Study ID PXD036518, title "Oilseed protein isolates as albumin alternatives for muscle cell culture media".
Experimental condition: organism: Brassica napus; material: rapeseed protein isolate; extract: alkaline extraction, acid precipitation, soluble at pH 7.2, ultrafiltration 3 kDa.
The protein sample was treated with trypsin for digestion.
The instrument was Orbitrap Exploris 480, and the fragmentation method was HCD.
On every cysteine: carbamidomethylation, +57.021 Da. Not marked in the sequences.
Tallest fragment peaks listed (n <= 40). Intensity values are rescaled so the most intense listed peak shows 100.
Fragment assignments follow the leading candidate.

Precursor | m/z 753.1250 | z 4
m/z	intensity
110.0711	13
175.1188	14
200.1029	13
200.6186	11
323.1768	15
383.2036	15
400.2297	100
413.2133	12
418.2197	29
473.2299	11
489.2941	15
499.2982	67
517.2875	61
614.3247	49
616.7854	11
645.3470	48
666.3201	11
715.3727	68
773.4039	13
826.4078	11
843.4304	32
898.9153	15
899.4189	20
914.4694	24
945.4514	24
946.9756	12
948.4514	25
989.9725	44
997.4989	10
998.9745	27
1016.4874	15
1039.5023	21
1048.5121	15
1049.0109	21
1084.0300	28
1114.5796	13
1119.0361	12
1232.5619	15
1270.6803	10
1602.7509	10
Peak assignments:
175.1188	y1
400.2297	y4
200.6186	y4++
499.2982	y5
614.3247	y6
715.3727	y7
843.4304	y8
914.4694	y9
1114.5796	y11
1270.6803	y13
946.9756	y19++
997.4989	y20++
1119.0361	y23++
418.2197	b4
517.2875	b5
645.3470	b6
323.1768	b6++
773.4039	b7
945.4514	b9
473.2299	b9++
1016.4874	b10
1232.5619	b12
616.7854	b12++
666.3201	b13++
1602.7509	b16
898.9153	b18++
948.4514	b19++
998.9745	b20++
1048.5121	b21++
1084.0300	b22++
383.2036	y4-NH3
826.4078	y8-NH3
413.2133	y8-H2O++
989.9725	b20-H2O++
1039.5023	b21-H2O++
489.2941	a5
200.1029	AQ internal
110.0711	imm. H
899.4189	b18++ M+1
1049.0109	b21++ M+1
Plausible peptides:
  RGGFVQQGDATDVAAEHGVTVAQTDVPGAR | very strong
Modifications: none | Calculated mass: 3008.4700 Da | Matched intensity: 100% | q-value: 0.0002 | Order not fixed by the main ion series: R1-F4, G8-D9, A14-E16, P27-A29